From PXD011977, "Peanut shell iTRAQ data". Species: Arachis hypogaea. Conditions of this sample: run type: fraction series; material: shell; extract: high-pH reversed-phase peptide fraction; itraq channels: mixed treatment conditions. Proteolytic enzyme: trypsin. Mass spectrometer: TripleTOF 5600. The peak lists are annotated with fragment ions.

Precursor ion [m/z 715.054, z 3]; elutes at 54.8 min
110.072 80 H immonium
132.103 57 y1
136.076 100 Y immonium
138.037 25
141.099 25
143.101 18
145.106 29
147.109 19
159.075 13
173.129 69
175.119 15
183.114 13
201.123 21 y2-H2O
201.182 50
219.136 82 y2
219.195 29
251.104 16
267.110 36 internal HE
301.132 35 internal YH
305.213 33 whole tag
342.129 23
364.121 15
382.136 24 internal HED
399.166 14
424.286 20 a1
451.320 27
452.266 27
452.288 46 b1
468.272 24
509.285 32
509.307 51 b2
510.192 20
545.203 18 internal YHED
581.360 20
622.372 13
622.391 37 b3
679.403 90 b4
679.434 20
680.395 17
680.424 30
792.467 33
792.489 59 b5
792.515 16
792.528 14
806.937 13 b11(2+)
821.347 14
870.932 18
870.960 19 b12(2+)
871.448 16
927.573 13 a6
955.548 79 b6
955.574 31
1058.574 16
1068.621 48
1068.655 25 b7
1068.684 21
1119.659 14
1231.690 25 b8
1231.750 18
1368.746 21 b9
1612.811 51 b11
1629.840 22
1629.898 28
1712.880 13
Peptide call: [iTRAQ8plex]-FGLGLYLYHEDQLASI - 0.99
Mods: an iTRAQ 8-plex tag on the N-terminus
Formula: C94[13C]7H151N22[15N]O28
Theoretical neutral mass: 2142.1304 Da
Explained intensity: 53%
Backbone bonds with an ion: 13 of 15
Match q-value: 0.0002